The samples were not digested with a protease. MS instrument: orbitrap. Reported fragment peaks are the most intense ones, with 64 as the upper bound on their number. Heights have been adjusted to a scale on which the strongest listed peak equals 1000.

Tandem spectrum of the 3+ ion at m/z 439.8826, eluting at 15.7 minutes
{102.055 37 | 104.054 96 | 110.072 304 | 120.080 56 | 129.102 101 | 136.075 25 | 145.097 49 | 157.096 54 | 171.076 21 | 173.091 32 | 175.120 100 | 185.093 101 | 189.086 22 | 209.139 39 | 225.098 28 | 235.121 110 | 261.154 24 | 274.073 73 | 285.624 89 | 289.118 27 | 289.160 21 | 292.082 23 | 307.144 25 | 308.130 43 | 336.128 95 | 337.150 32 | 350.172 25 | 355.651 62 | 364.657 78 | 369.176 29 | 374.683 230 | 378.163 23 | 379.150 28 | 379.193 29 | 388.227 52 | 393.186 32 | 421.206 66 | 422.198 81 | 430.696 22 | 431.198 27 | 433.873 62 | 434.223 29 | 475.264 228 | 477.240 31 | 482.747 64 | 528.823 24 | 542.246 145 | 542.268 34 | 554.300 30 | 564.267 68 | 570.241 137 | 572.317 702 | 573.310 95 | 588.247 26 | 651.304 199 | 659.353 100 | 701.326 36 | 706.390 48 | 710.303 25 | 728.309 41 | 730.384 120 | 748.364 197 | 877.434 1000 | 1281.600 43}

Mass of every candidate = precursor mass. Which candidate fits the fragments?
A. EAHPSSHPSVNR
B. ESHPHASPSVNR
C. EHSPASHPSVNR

(B)
Ion types: b and y; matched: 6 for A, 11 for B and 8 for C.

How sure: 0.99
What each peak is: 102.055 a1, 110.072 imm H, 157.096 internal SP-CO, 175.120 y1, 185.093 internal SP, 189.086 a2, 225.098 internal SH, 235.121 internal HP, 285.624 b5-H2O²⁺, 289.160 y2, 336.128 b3-H2O, 364.657 b7-H2O²⁺, 388.227 y3, 393.186 internal PHAS, 422.198 b8²⁺, 433.873 prec-H2O³⁺, 434.223 y8²⁺, 475.264 y4, 482.747 y9²⁺, 542.268 y10-H2O²⁺, 554.300 y5-H2O, 570.241 b5-H2O, 572.317 y5, 588.247 b5, 659.353 y6, 728.309 b7-H2O, 730.384 y7